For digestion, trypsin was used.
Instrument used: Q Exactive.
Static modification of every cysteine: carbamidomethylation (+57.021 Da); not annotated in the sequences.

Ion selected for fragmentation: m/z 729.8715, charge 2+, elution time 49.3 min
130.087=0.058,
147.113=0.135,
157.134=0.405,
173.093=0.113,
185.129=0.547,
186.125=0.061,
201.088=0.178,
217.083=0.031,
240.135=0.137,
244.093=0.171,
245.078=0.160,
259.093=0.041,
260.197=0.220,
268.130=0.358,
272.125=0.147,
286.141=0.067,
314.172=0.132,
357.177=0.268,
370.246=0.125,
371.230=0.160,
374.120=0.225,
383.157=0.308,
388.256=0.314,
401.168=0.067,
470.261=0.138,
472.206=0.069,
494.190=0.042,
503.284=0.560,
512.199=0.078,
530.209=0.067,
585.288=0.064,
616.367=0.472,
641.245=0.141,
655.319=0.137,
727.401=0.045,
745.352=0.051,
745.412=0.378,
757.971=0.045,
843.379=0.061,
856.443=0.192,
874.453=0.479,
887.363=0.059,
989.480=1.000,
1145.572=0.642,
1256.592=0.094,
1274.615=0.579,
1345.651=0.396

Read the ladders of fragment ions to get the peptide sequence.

A precursor at m/z 729.8715 with charge 2+ means a neutral mass of 1457.728 Da.

y ladder from the C-terminus, baseline water + proton = 19.018:
y1 147.113: +128.095 = K
y2 260.197: +113.084 = L/I
y3 388.256: +128.059 = Q
y4 503.284: +115.028 = D
y5 616.367: +113.083 = L/I
y6 745.412: +129.045 = E
y7 874.453: +129.041 = E
y8 989.480: +115.027 = D
y? 1145.572: +156.092 = a gap consistent with R, or G + V
y? 1274.615: +129.043 = E
y? 1345.651: +71.036 = A
Remaining mass between the last y ion and MH+: 113.08 = L/I

Here is the b series, read from the N-terminus and starting from a proton (1.007):
b2 185.129: +184.122 = a gap consistent with A + L/I
b3 314.172: +129.043 = E
b? 470.261: +156.089 = a gap consistent with R, or G + V
b? 585.288: +115.027 = D
b? 843.379: +258.091 = tentatively E + E

That gives LAE[gap 156.089]DEELDQLK; these steps do not settle the rest. L stands for leucine or isoleucine, which have the same mass.

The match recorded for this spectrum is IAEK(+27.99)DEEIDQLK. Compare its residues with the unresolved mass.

K(+27.99) weighs 156.090, for the gap of 156.089.
The whole peptide comes to 1457.725 Da, against 1457.728 measured.

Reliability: 0.90
Fragment annotation: 130.087 = y1-NH3; 147.113 = y1; 157.134 = a2; 173.093 = AE-CO internal; 185.129 = b2; 201.088 = AE internal; 217.083 = DE-CO internal; 244.093 = DQ internal; 245.078 = DE internal; 259.093 = EE internal; 260.197 = y2; 268.130 = EK(+27.99)-H2O internal; 272.125 = K(+27.99)D internal; 286.141 = EK(+27.99) internal; 314.172 = b3; 357.177 = AEK(+27.99) internal; 370.246 = y3-H2O; 371.230 = y3-NH3; 374.120 = DEE internal; 383.157 = EK(+27.99)D-H2O internal; 388.256 = y3; 401.168 = EK(+27.99)D internal; 470.261 = b4; 472.206 = AEK(+27.99)D internal; 503.284 = y4; 530.209 = EK(+27.99)DE internal; 585.288 = b5; 616.367 = y5; 727.401 = y6-H2O; 745.412 = y6; 843.379 = b7; 856.443 = y7-H2O; 874.453 = y7; 989.480 = y8; 1145.572 = y9; 1274.615 = y10; 1345.651 = y11